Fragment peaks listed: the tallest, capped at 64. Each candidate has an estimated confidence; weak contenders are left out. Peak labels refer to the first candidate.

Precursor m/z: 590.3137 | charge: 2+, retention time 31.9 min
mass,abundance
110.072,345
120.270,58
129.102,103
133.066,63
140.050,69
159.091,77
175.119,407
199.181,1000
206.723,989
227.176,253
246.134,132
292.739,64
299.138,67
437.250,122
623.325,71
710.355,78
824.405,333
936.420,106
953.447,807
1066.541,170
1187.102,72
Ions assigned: 159.091 W immonium, 175.119 y1, 199.181 a2, 227.176 b2, 437.250 y3, 623.325 y4, 710.355 y5, 824.405 y6, 936.420 y7-NH3, 953.447 y7, 1066.541 y8
Candidate sequences: {"IIENSWYVR": "99%"}
Mods: none
Elemental formula: C55H82N14O15
Theoretical neutral mass: 1178.6084 Da
Mass error: +3.8 ppm
Matched intensity: 64%
Backbone bonds with an ion: 7 of 8
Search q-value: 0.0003
Source protein: Uncharacterized protein (PFDSM3638_02810, A0A5C0XNQ3)
Protein's organism: Pyrococcus furiosus
Precursor neutral mass: 1178.613 Da

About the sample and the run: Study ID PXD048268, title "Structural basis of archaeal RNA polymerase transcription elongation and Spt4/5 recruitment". Organism(s): Pyrococcus furiosus. Sample conditions: strain: HisOnly; material: His-tag affinity eluate from cell lysate; genotype: plasmid expressing 6xHis-tag only; treatment: pulldown bait: His-tag only (control); time: 12 hours growth; medium: half-strength SME with yeast extract, peptone, pyruvate; setting: 95 °C, anaerobic. Enzyme used for proteolysis: trypsin. The instrument was Q Exactive HF.